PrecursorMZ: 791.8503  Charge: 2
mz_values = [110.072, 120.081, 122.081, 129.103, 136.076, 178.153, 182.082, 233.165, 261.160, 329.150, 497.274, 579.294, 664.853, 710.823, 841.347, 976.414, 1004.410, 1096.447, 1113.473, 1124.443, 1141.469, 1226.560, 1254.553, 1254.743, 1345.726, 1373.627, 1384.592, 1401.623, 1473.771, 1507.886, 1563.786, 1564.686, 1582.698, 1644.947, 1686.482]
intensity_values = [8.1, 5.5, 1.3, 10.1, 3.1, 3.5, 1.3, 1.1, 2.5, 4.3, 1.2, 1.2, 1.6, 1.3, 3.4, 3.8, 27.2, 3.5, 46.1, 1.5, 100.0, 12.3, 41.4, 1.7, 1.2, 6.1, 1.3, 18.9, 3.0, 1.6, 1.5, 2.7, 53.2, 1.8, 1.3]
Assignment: (-17.03)-QSENERNYHIFY (90%)
Modifications: cyclisation to pyroglutamate on the N-terminus
Monoisotopic mass: 1581.6848 Da
Error: +0.8 ppm
Share of listed intensity explained: 90%
Bonds covered: 5 of 11
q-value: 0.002
Order not shown by the fragments: Q1-N7
Ion assignments: 1141.47 b9 | 1582.70 prec | 1113.47 a9 | 1254.55 b10 | 1004.41 b8 | 1401.62 b11 | 1226.56 a10 | 110.07 immonium H | 1373.63 a11 | 120.08 immonium F | 329.15 y2 | 976.41 a8 | 841.35 b7 | 136.08 immonium Y | 261.16 internal IF | 1124.44 b9-NH3 | 182.08 y1 | 1384.59 b11-NH3 | 579.29 y4 | 233.17 internal IF-CO

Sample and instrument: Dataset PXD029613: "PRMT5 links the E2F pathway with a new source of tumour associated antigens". The analysed material came from Homo sapiens. Sample details: strain: HCT116; material: colon cancer cells. No protease digestion was performed before the peptides were measured. Analysis was carried out on Orbitrap Fusion Lumos.